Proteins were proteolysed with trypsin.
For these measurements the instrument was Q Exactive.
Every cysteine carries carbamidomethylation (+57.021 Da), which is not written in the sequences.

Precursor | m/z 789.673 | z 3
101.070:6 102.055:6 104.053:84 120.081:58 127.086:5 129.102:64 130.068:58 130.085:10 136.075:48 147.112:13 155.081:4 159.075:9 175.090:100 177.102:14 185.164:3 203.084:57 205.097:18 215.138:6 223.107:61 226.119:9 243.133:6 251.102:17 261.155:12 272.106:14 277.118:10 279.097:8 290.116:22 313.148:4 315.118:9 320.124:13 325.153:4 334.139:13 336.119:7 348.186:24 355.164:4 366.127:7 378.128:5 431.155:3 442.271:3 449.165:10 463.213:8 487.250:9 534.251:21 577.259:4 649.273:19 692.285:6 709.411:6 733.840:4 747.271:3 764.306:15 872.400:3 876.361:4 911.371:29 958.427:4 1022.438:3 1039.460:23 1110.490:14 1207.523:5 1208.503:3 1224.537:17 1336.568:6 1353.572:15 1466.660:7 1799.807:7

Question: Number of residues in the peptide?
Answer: A total of 21 residues.

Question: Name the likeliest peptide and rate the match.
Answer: MASYDGFELENAKFDDADSNK, probability 0.99

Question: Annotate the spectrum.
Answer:
ion	m/z
E immonium	102.055
M immonium	104.053
F immonium	120.081
y(1)-H2O+	129.102
y(1)-NH3+	130.085
Y immonium	136.075
y(1)+	147.112
int(AS)	159.075
a(2)+	175.090
int(GF-CO)	177.102
b(2)+	203.084
int(GF)	205.097
int(EL-CO)	215.138
y(4)-H2O++	223.107
int(EL)	243.133
int(SY)	251.102
y(2)+	261.155
b(3)-H2O+	272.106
int(FE)	277.118
int(YD)	279.097
b(3)+	290.116
int(DGF)	320.124
int(GFE)	334.139
int(YDG)	336.119
y(3)+	348.186
int(SYD)	366.127
int(FDD)	378.128
int(DGFE)	449.165
y(4)+	463.213
y(5)+	534.251
y(6)+	649.273
y(13)++	733.840
y(7)-NH3+	747.271
y(7)+	764.306
y(8)+	911.371
y(9)-NH3+	1022.438
y(9)+	1039.460
y(10)+	1110.490
y(11)-NH3+	1207.523
y(11)+	1224.537
y(12)-NH3+	1336.568
y(12)+	1353.572
y(13)+	1466.660
y(16)+	1799.807